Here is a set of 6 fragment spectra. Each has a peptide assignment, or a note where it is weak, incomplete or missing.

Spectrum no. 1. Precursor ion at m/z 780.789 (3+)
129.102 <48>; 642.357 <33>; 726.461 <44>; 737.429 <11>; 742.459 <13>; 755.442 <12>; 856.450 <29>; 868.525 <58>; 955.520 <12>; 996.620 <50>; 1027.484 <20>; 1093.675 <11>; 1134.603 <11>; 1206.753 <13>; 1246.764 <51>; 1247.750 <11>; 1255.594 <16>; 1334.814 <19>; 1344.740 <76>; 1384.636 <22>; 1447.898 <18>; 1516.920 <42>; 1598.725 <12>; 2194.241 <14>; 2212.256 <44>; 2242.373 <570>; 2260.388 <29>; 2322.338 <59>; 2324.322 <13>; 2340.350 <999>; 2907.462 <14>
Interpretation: RVPTTLSIKPLGAIS[+79.9663]PVLNRK
Conf.: 90%
Fragment assignments:
129.102	y1-H2O
726.461	y6
737.429	b7-H2O
755.442	b7
868.525	b8
996.620	b9
1093.675	b10
1134.603	y10
1206.753	b11
1334.814	b13
1344.740	y12
1447.898	b14
1516.920	b15-H3PO4
2194.241	b20
2340.350	p

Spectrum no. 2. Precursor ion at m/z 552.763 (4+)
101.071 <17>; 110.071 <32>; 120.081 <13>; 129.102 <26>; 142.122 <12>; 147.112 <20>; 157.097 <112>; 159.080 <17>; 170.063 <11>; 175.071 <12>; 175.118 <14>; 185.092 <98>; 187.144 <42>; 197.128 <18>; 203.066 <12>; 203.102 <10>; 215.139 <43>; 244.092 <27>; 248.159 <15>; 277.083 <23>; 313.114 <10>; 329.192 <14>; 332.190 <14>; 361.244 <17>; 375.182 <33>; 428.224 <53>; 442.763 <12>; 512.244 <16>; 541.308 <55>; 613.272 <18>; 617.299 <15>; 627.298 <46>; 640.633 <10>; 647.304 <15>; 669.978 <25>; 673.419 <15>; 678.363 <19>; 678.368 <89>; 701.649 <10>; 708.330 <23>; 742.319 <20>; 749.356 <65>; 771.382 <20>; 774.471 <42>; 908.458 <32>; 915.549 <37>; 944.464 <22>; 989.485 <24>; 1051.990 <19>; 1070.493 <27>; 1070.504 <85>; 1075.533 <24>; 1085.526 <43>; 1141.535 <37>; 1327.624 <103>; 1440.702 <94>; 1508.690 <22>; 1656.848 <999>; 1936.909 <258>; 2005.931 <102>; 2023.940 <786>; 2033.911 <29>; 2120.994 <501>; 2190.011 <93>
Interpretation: SPSGSQRPSVSDDTEHLVN[-17.0265]GR
Conf.: 70%
Alternative assignments: something else 30%
Fragment assignments:
101.071	immonium Q
110.071	immonium H
157.097	a2
175.071	SD-CO internal
175.118	y1
185.092	b2
203.066	SD internal
428.224	y4
512.244	y9²⁺
541.308	y5
613.272	y11²⁺
627.298	b18³⁺
678.368	y6
908.458	y8
1051.990	y20-H2O²⁺
1508.690	y14
1936.909	y18
2005.931	y19-H2O
2023.940	y19
2033.911	b20
2120.994	y20

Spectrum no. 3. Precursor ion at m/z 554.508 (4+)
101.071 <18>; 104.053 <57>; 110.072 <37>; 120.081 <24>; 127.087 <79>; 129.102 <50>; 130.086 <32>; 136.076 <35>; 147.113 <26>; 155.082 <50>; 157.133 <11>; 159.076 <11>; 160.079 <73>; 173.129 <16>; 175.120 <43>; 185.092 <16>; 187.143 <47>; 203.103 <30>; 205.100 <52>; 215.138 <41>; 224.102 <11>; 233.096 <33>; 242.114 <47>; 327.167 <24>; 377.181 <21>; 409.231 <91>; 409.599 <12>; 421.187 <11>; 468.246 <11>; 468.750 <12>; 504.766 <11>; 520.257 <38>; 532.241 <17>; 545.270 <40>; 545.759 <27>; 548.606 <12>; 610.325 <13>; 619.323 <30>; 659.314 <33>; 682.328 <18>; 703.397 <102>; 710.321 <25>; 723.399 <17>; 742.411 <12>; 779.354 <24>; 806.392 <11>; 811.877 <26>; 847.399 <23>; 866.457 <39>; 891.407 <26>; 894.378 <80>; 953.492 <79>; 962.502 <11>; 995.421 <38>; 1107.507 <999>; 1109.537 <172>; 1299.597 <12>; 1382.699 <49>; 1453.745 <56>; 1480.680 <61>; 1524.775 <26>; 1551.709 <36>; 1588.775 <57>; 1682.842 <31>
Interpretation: MTTTSAAAYGTHLS[+79.9663]PHVPHR
Conf.: 85%
Alternative assignments: MTTTSAAAYGT[+79.9663]HLSPHVPHR 15%
Fragment assignments, assuming the first:
104.053	immonium M
110.072	immonium H
136.076	immonium Y
175.120	y1
205.100	a2
233.096	b2
377.181	AAAY internal
409.231	y3
610.325	y11-H3PO4²⁺
659.314	y11²⁺
742.411	y6
811.877	y14²⁺
847.399	y15²⁺
891.407	y7-H2O
1299.597	y11-H2O
1382.699	y12-H3PO4
1453.745	y13-H3PO4
1480.680	y12
1524.775	y14-H3PO4
1551.709	y13
1682.842	y16-H3PO4

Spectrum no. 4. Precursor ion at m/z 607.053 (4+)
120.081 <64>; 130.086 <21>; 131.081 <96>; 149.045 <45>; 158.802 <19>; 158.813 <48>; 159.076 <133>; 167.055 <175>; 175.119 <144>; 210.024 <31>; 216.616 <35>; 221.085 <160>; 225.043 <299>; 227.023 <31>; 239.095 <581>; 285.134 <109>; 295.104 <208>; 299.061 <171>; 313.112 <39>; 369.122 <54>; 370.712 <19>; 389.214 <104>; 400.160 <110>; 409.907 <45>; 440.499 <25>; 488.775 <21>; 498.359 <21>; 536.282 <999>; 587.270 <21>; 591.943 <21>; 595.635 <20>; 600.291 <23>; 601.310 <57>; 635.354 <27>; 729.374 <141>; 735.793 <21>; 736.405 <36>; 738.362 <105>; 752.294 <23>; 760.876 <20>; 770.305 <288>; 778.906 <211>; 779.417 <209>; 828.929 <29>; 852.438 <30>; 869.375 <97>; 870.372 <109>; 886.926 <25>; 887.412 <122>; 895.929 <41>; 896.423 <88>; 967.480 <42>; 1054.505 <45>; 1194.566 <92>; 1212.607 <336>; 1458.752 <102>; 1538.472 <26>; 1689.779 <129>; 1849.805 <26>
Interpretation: FHDPDSAVVAQH[+57.0215]LTNTVFVDR
Conf.: 55%
Alternative assignments: something else 45%
Fragment assignments:
120.081	immonium F
131.081	SA-CO internal
159.076	SA internal
175.119	y1
285.134	b2
389.214	y3
400.160	b3
536.282	y4
635.354	y5
729.374	y12²⁺
736.405	y6
752.294	b7-H2O
770.305	b7
778.906	y13²⁺
869.375	b8
886.926	b16-H2O²⁺
887.412	b16-NH3²⁺
895.929	b16²⁺
1689.779	b15

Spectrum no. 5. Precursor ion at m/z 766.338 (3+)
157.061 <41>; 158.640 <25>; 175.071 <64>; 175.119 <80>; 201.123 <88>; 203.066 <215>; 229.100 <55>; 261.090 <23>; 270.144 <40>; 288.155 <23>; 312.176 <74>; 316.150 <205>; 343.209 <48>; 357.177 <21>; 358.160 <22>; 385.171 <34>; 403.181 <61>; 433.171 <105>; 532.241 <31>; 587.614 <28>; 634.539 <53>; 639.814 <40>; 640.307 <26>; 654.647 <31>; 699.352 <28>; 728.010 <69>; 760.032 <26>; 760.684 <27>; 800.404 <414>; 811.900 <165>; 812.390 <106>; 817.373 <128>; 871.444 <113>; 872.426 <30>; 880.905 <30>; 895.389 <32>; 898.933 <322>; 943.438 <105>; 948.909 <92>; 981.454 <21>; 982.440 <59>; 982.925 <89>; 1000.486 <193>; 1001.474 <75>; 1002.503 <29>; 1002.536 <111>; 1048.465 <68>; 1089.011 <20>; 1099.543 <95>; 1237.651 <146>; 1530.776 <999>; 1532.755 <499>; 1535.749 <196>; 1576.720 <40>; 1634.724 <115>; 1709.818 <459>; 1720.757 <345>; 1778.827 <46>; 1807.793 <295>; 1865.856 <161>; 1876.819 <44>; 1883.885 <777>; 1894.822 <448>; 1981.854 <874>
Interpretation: SDLSSSSGSLSLS[+79.9663]HGSSSLEHR
Conf.: 60%
Alternative assignments: SDLSSSSGSLS[+79.9663]LSHGSSSLEHR 25%; something else 15%
Fragment assignments, assuming the first:
175.071	a2
175.119	y1
201.123	LS internal
203.066	b2
288.155	a3
312.176	y2
316.150	b3
385.171	b4-H2O
403.181	b4
639.814	y12-H3PO4²⁺
811.900	y16-H3PO4²⁺
817.373	y15²⁺
872.426	y8
895.389	y17-H2O²⁺
898.933	y18-H3PO4²⁺
982.925	y19-NH3²⁺
1535.749	y15-H3PO4
1576.720	y14
1709.818	y17-H3PO4
1720.757	y16
1807.793	y17
1876.819	y18-H2O
1883.885	y19-H3PO4
1894.822	y18
1981.854	y19

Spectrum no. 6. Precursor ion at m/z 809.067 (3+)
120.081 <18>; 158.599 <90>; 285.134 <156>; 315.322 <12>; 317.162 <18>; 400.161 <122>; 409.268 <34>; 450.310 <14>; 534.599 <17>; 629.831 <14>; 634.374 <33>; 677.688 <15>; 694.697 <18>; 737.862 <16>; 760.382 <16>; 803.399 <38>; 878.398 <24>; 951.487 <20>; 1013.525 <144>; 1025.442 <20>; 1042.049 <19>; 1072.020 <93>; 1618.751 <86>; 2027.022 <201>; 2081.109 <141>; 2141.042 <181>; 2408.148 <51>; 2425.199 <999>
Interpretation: FHDPDSAVVAQH[+57.0215]LTNTVFVDR
Conf.: 40%
Alternative assignments: something else 60%
Fragment assignments:
120.081	immonium F
285.134	b2
400.161	b3
629.831	y10²⁺
737.862	b13²⁺
803.399	p-NH3³⁺
951.487	y8
1013.525	y18²⁺
2141.042	y19
2425.199	p

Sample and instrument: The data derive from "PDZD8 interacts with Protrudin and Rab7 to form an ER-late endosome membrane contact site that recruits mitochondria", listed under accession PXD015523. Species sampled: Homo sapiens. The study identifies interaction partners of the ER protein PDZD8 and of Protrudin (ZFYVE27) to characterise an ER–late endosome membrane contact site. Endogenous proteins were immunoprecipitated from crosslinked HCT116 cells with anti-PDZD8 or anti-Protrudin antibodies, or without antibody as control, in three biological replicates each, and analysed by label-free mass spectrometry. The digestion used trypsin. Instrument: Q Exactive Plus. Note that fragments of known charge are reported as if singly charged.